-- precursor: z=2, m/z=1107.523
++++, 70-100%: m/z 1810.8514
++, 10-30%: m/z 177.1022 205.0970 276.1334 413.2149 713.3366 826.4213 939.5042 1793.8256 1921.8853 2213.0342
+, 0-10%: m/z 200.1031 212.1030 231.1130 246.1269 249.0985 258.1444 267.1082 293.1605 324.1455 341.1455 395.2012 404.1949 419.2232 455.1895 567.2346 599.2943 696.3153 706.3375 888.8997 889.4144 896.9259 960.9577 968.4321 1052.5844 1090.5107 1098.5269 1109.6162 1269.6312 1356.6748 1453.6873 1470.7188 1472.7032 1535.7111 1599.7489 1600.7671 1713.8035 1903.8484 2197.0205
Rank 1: GFAQPNENSC(+57.02)GILLNWHEK [99%]
PTMs: carbamidomethylation on C10
Monoisotopic mass: 2213.0324 Da
Backbone bonds with an ion: 15 of 18
Species: Nematostella vectensis
Observed mass: 2213.031 Da
Residues the ladder does not order: G1-F2, H17-K19
Matched peaks: 177.1022 (a2+) | 200.1031 (internal AQ) | 205.0970 (b2+) | 212.1030 (internal PN) | 249.0985 (internal HE-H2O) | 258.1444 (y2-H2O+) | 267.1082 (internal HE) | 276.1334 (b3+) | 324.1455 (internal WH) | 341.1455 (internal PNE) | 395.2012 (y3-H2O+) | 404.1949 (b4+) | 413.2149 (y3+) | 455.1895 (internal PNEN) | 567.2346 (internal NWHE) | 599.2943 (y4+) | 696.3153 (y5-NH3+) | 713.3366 (y5+) | 826.4213 (y6+) | 896.9259 (y15-H2O++) | 939.5042 (y7+) | 1052.5844 (y8+) | 1098.5269 (precursor-H2O++) | 1109.6162 (y9+) | 1269.6312 (y10+) | 1356.6748 (y11+) | 1453.6873 (y12-NH3+) | 1470.7188 (y12+) | 1599.7489 (y13+) | 1713.8035 (y14+) | 1793.8256 (y15-NH3+) | 1810.8514 (y15+)

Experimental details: The sample comes from Nematostella vectensis. Proteins were cut into peptides with trypsin. Which instrument? Q Exactive. Where isotope peaks gave a fragment's charge, it was converted to its singly charged m/z.